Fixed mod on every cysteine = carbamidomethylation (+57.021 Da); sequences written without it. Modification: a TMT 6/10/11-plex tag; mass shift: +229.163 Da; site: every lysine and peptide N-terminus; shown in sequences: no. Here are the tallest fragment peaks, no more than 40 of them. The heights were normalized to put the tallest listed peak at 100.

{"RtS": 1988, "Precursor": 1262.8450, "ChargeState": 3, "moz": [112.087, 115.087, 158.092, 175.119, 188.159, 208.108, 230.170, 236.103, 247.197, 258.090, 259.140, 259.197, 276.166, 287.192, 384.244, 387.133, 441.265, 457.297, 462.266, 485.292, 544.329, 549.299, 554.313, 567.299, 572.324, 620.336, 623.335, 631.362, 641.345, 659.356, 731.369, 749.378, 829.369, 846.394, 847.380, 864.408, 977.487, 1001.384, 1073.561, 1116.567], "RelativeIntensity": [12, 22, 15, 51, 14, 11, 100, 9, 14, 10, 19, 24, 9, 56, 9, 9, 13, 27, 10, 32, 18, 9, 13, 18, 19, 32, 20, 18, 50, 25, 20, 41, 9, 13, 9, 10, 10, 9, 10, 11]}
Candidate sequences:
1. GPTSS[Phospho]PCEEEGDEGEEDRTS[Phospho]DLRDEASSVTR (confidence 0.45)
2. GPTSS[Phospho]PCEEEGDEGEEDRT[Phospho]SDLRDEASSVTR (confidence 0.40)
The site of the modification is ambiguous.
Protein's organism: Homo sapiens
Measured neutral mass: 3785.513 Da
Peak identities for the first candidate:
175.119 y1
276.166 y2
462.266 y4
549.299 y5
620.336 y6
749.378 y7
864.408 y8
567.299 y10 2+
287.192 b1
384.244 b2
485.292 b3
572.324 b4
158.092 y1-NH3
259.140 y2-NH3
731.369 y7-H2O
846.394 y8-H2O
847.380 y8-NH3
1116.567 y10-NH3
554.313 b4-H2O
641.345 b5-H3PO4
259.197 a1
457.297 a3
544.329 a4
258.090 int. PC
387.133 int. PCE
112.087 immonium R-NH3
230.170 tag ion

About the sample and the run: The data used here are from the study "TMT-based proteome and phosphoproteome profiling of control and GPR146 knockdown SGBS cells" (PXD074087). Source organism: Homo sapiens. Recorded for this sample: strain: SGBS; material: preadipocyte cells; extract: TiO2-enriched phosphopeptides; multiplexed conditions: control and GPR146 knockdown, 3 replicates each. The digestion used trypsin. Acquisition: HCD on Orbitrap Fusion Lumos.